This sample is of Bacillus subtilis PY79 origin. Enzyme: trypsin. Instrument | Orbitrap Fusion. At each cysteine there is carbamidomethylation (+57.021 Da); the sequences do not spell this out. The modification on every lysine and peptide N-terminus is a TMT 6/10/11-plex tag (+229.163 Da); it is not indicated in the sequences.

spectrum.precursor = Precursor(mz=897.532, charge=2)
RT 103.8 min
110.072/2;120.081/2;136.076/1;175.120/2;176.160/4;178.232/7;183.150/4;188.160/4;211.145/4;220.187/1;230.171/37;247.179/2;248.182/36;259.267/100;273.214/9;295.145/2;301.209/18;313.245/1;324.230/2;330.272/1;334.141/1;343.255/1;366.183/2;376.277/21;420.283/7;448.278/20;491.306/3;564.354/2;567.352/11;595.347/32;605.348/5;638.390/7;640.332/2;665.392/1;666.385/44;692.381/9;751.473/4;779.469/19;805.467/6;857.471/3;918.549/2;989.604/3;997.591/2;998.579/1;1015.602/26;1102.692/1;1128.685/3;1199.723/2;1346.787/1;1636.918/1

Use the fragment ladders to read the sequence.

Precursor record: m/z 897.532 | charge 2+ | neutral mass 1793.049 Da.

With water plus a proton (19.018) as the starting point, the y ladder from the C-terminus reads:
y1 376.277: +357.259 = K(+229.16)
y2 491.306: +115.029 = D
y3 605.348: +114.042 = N
y4 692.381: +87.033 = S
y5 805.467: +113.086 = L/I
y6 918.549: +113.082 = L/I
y7 1015.602: +97.053 = P
y8 1128.685: +113.083 = L/I
y9 1199.723: +71.038 = A
y10 1346.787: +147.064 = F
The whole peptide (MH+) lies 447.27 above the last y ion, matching a gap that may be A + F, after taking off the terminal +229.16 (this step gives no order)

b ions: N-terminus first, starting mass one proton (1.007):
b1 301.209: +300.202 = A with the terminal +229.16
b2 448.278: +147.069 = F
b3 595.347: +147.069 = F
b4 666.385: +71.038 = A
b5 779.469: +113.084 = L/I
b7 989.604: +210.135 = a gap that may be L/I + P (this step gives no order)
b8 1102.692: +113.088 = L/I

Calculated mass 1793.049 Da; matched peptide AFFALPLLSNDK. Caveat: nothing in these steps tells L from I.

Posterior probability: 99%
Interpreted peaks:
b4: 666.39
tag ion: 230.17
b3: 595.35
y7: 1015.60
y1: 376.28
b2: 448.28
b5: 779.47
b1: 301.21
a3: 567.35
y4: 692.38
a1: 273.21
a4: 638.39
a2: 420.28
y5: 805.47
y3: 605.35
a5: 751.47
internal-LP-CO: 183.15
internal-LP: 211.15
y2: 491.31
y8: 1128.69
b7: 989.60
Imm-F: 120.08
y6: 918.55
internal-LPL: 324.23
y9: 1199.72
y7-H2O: 997.59
internal-FFA: 366.18
internal-FF: 295.15
internal-PLLSND: 640.33
y10: 1346.79
b8: 1102.69
y7-NH3: 998.58
y10-NH3^2: 665.39